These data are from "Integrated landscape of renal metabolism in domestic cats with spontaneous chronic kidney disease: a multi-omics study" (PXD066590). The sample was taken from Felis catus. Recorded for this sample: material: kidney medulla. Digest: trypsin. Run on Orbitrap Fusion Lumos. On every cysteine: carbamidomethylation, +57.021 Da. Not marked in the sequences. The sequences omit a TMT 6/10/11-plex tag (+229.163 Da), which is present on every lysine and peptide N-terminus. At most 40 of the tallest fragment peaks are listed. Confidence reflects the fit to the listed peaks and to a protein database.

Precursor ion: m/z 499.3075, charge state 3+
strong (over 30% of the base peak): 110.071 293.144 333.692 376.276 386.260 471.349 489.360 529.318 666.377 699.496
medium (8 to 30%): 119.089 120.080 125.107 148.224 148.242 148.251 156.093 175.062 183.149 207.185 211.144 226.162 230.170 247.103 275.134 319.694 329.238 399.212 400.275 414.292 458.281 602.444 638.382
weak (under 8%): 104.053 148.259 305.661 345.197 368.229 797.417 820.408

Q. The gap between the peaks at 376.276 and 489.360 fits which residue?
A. The gap is 113.084, which matches leucine or isoleucine (L/I), residue mass 113.084.

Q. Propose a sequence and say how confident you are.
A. DLAHMPLLK - 0.99

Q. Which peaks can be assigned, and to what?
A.
529.318,b3
471.349,y2-H2O
699.496,y4
333.692,b4²⁺
489.360,y2
110.071,H immonium
666.377,b4
376.276,y1
602.444,y3
230.170,cleaved tag
183.149,int. PL-CO
638.382,a4
211.144,int. PL
458.281,b2
399.212,b5²⁺
797.417,b5
104.053,M immonium
345.197,b1